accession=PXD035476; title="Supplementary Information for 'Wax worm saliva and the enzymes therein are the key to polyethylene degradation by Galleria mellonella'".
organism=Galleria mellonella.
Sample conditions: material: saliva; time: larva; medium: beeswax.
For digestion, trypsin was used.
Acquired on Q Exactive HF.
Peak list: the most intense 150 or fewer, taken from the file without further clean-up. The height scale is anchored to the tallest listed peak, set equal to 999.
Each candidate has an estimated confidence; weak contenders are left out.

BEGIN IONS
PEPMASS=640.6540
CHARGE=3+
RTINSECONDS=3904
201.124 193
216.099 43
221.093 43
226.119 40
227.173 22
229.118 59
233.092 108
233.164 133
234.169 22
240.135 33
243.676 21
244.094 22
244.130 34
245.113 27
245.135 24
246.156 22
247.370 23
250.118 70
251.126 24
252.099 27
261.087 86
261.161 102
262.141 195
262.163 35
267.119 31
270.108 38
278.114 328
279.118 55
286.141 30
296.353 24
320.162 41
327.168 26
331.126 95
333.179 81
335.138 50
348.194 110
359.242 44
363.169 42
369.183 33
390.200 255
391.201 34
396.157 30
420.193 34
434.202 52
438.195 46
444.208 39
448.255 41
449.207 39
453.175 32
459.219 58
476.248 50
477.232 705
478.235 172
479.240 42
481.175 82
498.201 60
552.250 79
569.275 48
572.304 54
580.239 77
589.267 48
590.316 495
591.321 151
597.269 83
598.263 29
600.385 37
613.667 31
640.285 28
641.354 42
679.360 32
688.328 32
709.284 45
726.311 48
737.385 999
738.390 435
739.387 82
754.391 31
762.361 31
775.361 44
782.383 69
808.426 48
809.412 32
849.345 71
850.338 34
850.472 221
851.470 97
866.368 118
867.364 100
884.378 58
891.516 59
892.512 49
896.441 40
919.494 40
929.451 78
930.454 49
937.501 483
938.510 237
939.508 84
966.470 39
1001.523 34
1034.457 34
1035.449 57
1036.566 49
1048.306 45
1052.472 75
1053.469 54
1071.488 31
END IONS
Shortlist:
#1 YNYGVEGTVSIFLSGADK | confident, 99%
Molecular formula: C87H130N20O29
Calculated monoisotopic mass: 1918.9313 Da
Share of listed intensity explained: 77%
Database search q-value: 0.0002
From protein: Apolipophorin isoform X1 (LOC113521068, A0A6J1X726)
Location: 48-65
Precursor neutral mass: 1918.940 Da
Stretches of unproven order: Y1-N2, Y3-G4, G7-T8, D17-K18
Matched peaks:
- TV internal, 201.124
- SGA internal, 216.099
- YG internal, 221.093
- VE internal, 229.118
- IF-CO internal, 233.164
- IF-CO internal iso1, 234.169
- GAD internal, 244.094
- y2-H2O, 244.130
- y2-NH3, 245.113
- a2, 250.118
- b2-NH3, 261.087
- IF internal, 261.161
- y2, 262.141
- IF internal iso1, 262.163
- b2, 278.114
- b2 iso1, 279.118
- GVE internal, 286.141
- YGV internal, 320.162
- SGAD internal, 331.126
- y3, 333.179
- NYG internal, 335.138
- SIF internal, 348.194
- y4, 390.200
- y4 iso1, 391.201
- NYGV internal, 434.202
- YGVE internal, 449.207
- y5-H2O, 459.219
- y5, 477.232
- y5 iso1, 478.235
- y5 iso2, 479.240
- b4-NH3, 481.175
- b4, 498.201
- a5, 569.275
- y6-H2O, 572.304
- b5-NH3, 580.239
- y6, 590.316
- y6 iso1, 591.321
- b5, 597.269
- b6-NH3, 709.284
- b6, 726.311
- y7, 737.385
- y7 iso1, 738.390
- y8, 850.472
- y8 iso1, 851.470
- b8-H2O, 866.368
- b8-H2O iso1, 867.364
- b8, 884.378
- y9-H2O, 919.494
- y9, 937.501
- y9 iso1, 938.510
- y9 iso2, 939.508
- y10, 1036.566
- b10-H2O, 1052.472
- b10-H2O iso1, 1053.469